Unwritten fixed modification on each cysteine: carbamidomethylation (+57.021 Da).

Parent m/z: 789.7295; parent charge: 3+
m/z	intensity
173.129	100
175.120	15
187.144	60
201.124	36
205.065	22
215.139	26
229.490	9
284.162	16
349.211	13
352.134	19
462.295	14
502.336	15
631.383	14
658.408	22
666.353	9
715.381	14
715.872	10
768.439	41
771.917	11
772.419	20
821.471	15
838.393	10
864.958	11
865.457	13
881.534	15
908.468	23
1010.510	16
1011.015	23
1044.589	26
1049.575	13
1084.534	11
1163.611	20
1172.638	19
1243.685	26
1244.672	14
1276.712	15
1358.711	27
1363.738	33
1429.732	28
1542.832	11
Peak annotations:
a2+ 173.129
internal-LT-CO 187.144
y6+ 768.439
b2+ 201.124
y12+ 1429.732
y11+ 1358.711
internal-LT 215.139
y8+ 1044.589
y10+ 1243.685
y16++ 908.468
y18++ M+1 1011.015
internal-M(ox)G 205.065
y13++ M+1 772.419
internal-M(ox)GF 352.134
y9+ 1172.638
b3-CH4SO+ 284.162
y18++ 1010.510
y7+ 881.534
y1+ 175.120
y4+ 502.336
y12++ 715.381
y5+ 631.383
y15++ M+1 865.457
y13++ 771.917
y13+ 1542.832
y15++ 864.958
Leading candidate: TVM(ox)GFSGELADAQYLHELLTR
Probability: 0.99
PTMs: oxidation on M3; Formula: C104H163N27O34S; Precursor mass error: +3.8 ppm; Intensity explained: 76%; Cleavages seen: 15 of 20; Order not fixed by the main ion series: T1-V2, G4-F5, G7-E8, L18-T20

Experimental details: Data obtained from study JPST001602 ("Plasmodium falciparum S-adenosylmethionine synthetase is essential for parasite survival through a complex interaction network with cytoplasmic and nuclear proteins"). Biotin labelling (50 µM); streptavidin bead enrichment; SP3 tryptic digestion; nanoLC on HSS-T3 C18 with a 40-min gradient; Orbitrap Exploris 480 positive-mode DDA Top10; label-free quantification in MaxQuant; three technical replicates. The proteins were cleaved with trypsin. Peptides were fragmented with HCD.